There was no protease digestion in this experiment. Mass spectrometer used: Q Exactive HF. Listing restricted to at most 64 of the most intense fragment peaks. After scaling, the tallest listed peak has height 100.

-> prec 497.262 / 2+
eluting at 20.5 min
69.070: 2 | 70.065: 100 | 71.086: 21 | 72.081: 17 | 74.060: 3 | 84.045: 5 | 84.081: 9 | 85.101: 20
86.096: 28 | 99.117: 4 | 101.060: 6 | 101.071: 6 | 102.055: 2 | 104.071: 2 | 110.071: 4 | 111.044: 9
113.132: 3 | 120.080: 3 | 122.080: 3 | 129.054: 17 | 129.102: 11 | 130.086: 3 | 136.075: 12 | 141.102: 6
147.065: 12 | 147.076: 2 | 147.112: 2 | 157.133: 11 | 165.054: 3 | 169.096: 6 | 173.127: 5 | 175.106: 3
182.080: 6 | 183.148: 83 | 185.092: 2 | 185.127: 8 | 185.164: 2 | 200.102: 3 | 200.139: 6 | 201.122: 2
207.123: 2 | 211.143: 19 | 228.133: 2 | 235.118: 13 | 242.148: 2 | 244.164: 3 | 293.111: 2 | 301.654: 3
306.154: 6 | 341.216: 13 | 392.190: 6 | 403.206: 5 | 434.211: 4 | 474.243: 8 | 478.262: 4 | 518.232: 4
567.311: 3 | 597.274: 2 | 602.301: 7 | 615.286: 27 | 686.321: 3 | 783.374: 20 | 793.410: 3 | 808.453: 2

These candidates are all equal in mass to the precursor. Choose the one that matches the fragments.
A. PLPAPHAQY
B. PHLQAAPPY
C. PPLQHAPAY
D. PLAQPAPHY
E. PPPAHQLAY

Candidate A.

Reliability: 99%
Fragment matches: [(70.065, "imm P"), (84.045, "imm Q-NH3"), (86.096, "imm L/I"), (101.071, "imm Q"), (110.071, "imm H"), (136.075, "imm Y"), (141.102, "internal PA-CO"), (169.096, "internal PA"), (182.080, "y1"), (183.148, "a2"), (200.102, "internal AQ"), (207.123, "internal PH-CO"), (211.143, "b2"), (235.118, "internal PH"), (293.111, "y2-NH3"), (306.154, "internal APH"), (392.190, "y7(2+)"), (403.206, "internal PAPH"), (434.211, "internal PHAQ"), (474.243, "internal PAPHA"), (518.232, "y4"), (602.301, "internal PAPHAQ"), (615.286, "y5"), (686.321, "y6"), (783.374, "y7")]